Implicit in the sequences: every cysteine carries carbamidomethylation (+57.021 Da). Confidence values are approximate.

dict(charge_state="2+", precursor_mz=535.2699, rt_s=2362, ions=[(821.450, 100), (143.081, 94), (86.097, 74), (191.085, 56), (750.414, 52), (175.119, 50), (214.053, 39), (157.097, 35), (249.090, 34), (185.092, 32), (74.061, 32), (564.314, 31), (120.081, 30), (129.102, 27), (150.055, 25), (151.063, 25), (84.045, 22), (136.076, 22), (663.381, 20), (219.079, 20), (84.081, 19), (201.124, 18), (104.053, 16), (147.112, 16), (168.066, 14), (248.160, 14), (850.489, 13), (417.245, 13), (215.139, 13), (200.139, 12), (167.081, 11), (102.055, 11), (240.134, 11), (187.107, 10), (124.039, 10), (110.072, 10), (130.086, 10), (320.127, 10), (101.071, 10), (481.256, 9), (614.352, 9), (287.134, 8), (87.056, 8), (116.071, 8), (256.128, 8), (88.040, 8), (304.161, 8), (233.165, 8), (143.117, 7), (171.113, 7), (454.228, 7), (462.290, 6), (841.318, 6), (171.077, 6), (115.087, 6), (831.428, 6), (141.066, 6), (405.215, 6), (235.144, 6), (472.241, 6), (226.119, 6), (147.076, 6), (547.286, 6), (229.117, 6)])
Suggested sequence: TM(+15.99)ASVFIER, 99%
PTMs: oxidation on M2
Bonds covered: 7 of 8
Observed mass: 1068.525 Da
Termini: one end was not made by the enzyme
Peak identities:
74.061  a1
84.045  immonium E-H2O
86.097  immonium L/I
102.055  immonium E
104.053  immonium M
120.081  immonium F
175.119  y1
185.092  b2-CH4SO
249.090  b2
256.128  b3-CH4SO
287.134  y2-NH3
304.161  y2
320.127  b3
405.215  int(ASVF)
417.245  y3
547.286  y4-NH3
564.314  y4
663.381  y5
750.414  y6
821.450  y7
831.428  b8-CH4SO

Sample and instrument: Protein digestion was performed with trypsin. The instrument in this experiment was Q Exactive; ions were fragmented by HCD.